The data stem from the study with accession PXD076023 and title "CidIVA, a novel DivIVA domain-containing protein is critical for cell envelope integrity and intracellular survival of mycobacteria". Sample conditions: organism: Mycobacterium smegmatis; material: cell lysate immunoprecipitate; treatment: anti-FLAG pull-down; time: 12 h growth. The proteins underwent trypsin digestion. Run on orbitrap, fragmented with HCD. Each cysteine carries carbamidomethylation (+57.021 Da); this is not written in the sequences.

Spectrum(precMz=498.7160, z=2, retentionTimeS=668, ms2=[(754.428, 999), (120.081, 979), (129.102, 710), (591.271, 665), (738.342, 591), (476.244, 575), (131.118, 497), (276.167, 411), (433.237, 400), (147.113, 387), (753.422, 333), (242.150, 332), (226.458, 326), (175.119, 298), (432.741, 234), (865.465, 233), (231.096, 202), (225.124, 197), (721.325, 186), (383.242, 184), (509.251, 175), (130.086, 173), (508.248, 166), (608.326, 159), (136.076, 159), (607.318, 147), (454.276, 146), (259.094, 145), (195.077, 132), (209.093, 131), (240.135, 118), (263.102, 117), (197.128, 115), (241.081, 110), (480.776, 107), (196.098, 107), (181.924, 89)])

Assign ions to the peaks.
175.12 = y1; 276.17 = y2; 476.24 = y4; 591.27 = y5; 738.34 = y6; 259.09 = b2; 721.33 = y6-17; 241.08 = b2-18; 231.10 = a2; 120.08 = imm. F

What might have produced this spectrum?
EEFDAETR [99%]

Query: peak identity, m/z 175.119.
The annotation at m/z 175.119 is y1, which stands for the last residue (R), charge 1+.

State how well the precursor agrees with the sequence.
theoretical_mz=498.7171; error=-2.2 ppm.

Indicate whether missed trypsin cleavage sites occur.
Count: 0.